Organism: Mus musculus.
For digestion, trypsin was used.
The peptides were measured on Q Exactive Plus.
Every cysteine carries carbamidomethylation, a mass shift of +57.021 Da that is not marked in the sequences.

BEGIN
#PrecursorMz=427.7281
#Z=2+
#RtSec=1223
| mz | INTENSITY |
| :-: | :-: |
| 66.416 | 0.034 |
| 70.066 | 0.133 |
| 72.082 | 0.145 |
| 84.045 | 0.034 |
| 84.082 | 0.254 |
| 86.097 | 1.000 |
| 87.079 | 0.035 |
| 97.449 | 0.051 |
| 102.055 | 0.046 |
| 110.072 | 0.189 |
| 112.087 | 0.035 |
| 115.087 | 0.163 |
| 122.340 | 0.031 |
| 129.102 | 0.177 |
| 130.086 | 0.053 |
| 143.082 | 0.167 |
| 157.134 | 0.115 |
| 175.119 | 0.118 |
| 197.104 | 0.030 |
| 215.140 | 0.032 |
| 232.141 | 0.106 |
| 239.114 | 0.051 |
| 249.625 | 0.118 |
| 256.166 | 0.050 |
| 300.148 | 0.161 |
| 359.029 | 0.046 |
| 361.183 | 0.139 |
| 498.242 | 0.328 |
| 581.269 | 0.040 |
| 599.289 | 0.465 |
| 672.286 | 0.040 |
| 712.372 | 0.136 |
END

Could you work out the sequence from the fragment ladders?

The precursor ion at m/z 427.7281 carries charge 2+, so its neutral mass is 853.442 Da.

The y series is read from the C-terminus and starts from water plus a proton (19.018):
y1 175.119: +156.101 = R
y2 232.141: +57.022 = G
y3 361.183: +129.042 = E
y4 498.242: +137.059 = H
y5 599.289: +101.047 = T
y6 712.372: +113.083 = L/I
What remains between the final y ion and the whole peptide (MH+)? 142.08 = maybe A + A

b ladder, starting at 1.007 for a proton, read from the N-terminus:
b2 143.082: +142.075 = maybe A + A
b3 256.166: +113.084 = L/I

These steps get as far as [gap 142.075]LTHEGR, leaving the gaps open. Read L as L or I.

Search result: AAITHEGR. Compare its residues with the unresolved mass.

142.075 = AA (calculated 142.074)
Calculated mass 853.441 Da; observed 853.442 Da.

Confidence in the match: very strong
Peak labels:
* 84.05 = imm(E-H2O)
* 86.10 = imm(L/I)
* 102.06 = imm(E)
* 110.07 = imm(H)
* 112.09 = imm(R-NH3)
* 115.09 = a2
* 143.08 = b2
* 175.12 = y1
* 215.14 = internal IT
* 232.14 = y2
* 239.11 = internal TH
* 249.63 = y4^2
* 256.17 = b3
* 300.15 = y5^2
* 361.18 = y3
* 498.24 = y4
* 599.29 = y5
* 712.37 = y6